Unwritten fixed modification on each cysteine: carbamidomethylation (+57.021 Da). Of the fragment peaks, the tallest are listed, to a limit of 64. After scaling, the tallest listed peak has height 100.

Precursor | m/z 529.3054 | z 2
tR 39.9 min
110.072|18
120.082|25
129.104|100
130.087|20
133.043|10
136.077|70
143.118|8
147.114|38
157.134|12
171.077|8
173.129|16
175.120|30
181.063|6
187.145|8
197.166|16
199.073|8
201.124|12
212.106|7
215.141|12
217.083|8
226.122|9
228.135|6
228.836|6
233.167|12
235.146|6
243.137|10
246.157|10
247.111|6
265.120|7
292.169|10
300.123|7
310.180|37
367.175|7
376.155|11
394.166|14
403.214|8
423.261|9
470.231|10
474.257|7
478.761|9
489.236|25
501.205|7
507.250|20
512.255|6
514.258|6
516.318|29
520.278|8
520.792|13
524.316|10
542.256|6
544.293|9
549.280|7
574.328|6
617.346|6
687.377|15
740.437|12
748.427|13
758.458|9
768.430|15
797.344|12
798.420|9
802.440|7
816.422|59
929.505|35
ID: KIEYTIYK
Estimated confidence: 99%
Next best: nothing close
Modified residues: none | Monoisotopic mass: 1056.5855 Da | Error: +10.1 ppm | Specificity: one end was not made by the enzyme
Peak annotations: y1 (147.114) | y2 (310.180) | y3 (423.261) | y4 (524.316) | y5 (687.377) | y6 (816.422) | y7 (929.505) | b6 (748.427) | y1-H2O (129.104) | y1-NH3 (130.087) | y2-H2O (292.169) | y6-H2O (798.420) | b5-H2O (617.346) | precursor-NH3++ (520.792) | int. EYT-H2O (376.155) | int. EYT (394.166) | int. IEYT (507.250) | imm Y (136.077)

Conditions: Proteins were proteolysed with trypsin. Fragmentation was carried out by HCD, with Orbitrap Fusion Lumos as the instrument.